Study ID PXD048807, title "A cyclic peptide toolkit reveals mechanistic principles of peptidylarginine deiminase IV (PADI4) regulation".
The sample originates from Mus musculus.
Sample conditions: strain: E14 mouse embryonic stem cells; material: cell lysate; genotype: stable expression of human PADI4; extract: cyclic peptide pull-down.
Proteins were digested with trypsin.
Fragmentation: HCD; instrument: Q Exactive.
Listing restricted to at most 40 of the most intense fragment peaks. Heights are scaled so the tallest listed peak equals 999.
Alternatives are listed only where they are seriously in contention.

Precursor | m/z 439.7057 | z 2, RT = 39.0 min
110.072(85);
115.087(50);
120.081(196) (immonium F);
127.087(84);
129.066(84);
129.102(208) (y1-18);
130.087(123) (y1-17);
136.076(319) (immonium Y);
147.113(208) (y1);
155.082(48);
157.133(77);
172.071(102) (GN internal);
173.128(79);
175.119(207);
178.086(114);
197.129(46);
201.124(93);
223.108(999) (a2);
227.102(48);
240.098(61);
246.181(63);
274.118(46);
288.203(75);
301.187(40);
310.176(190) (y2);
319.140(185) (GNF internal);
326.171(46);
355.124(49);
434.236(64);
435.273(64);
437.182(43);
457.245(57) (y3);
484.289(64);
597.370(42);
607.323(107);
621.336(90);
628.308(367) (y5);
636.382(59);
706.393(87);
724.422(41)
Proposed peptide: SYGNFYK, 99%
Chemical formula: C42H55N9O12; Precursor error: -0.2 ppm; Bond coverage: 4 of 6; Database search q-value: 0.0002; Protein match: 3'-5' exoribonuclease 1 (Eri1, Q7TMF2); Protein positions: 259-265; Neutral mass: 877.397 Da; Order not fixed by the main ion series: S1-Y2, G3-N4